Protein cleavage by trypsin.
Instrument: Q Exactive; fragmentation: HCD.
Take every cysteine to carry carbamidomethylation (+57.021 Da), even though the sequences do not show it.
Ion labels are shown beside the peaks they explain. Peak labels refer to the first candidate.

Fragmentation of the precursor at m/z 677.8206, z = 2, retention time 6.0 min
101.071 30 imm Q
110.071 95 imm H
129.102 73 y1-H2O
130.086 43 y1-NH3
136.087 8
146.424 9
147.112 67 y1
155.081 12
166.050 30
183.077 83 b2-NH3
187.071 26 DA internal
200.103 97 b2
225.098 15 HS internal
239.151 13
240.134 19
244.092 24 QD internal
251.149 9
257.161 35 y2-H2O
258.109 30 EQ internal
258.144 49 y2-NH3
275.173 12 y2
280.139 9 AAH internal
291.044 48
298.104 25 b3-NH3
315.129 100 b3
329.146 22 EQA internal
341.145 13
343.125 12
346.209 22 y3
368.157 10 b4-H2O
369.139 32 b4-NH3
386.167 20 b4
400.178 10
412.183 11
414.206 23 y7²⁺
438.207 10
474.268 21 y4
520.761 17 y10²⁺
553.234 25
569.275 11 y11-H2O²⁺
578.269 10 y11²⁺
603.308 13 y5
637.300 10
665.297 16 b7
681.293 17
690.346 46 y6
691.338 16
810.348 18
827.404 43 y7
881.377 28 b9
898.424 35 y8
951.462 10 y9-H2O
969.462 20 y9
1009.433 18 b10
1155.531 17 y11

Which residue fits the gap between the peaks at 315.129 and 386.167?
Spacing 71.038 -> alanine (A), residue mass 71.037.

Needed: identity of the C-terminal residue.
K = lysine.

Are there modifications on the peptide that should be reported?
No modification to report.

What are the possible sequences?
{"AQDAAAHSEQAQK": "99%"}

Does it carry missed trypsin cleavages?
Missed sites: 0.

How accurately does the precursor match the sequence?
Error in ppm: -0.5 (calculated m/z 677.8209).

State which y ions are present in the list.
y1, y2, y3, y4, y5, y6, y7, y8, y9, y10 and y11.

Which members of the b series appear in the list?
b2, b3, b4, b7, b9 and b10.